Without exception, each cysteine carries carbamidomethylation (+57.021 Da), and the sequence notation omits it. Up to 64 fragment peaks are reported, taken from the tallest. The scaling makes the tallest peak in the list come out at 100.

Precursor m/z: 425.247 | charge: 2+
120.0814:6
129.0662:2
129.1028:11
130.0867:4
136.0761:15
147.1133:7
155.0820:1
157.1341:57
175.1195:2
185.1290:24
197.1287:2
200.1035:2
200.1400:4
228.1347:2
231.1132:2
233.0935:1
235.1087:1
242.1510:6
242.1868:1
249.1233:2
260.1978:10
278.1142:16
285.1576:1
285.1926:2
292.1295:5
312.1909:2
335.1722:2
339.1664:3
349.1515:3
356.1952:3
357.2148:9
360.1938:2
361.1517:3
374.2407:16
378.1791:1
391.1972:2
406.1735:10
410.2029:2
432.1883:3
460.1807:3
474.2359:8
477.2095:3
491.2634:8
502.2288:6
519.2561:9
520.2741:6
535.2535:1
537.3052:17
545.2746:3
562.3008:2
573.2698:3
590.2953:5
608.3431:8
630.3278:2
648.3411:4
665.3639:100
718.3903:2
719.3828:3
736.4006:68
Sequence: LAGAYNLK, 99%
Theoretical neutral mass: 848.4756 Da
Matched intensity: 83%
Bond coverage: 7 of 7
Protein match: Cobalamin binding intrinsic factor (CBLIF, P27352)
Fragment ions:
665.3639	y6+
736.4006	y7+
157.1341	a2+
185.1290	b2+
537.3052	y4+
278.1142	int YN
374.2407	y3+
136.0761	Y immonium
129.1028	y1-H2O+
260.1978	y2+
406.1735	int GAYN
357.2148	y3-NH3+
608.3431	y5+
147.1133	y1+
242.1510	b3+
520.2741	y4-NH3+
292.1295	int GAY
590.2953	b6+
648.3411	y6-NH3+
130.0867	y1-NH3+
200.1400	int NL-CO
349.1515	int AYN
573.2698	b6-NH3+
391.1972	int YNL
228.1347	int NL
562.3008	a6+
200.1035	int AGA
129.0662	int AG
360.1938	y7-NH3++
242.1868	y2-H2O+
235.1087	int AY

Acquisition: The analysed material came from Homo sapiens. The method of fragmentation was HCD.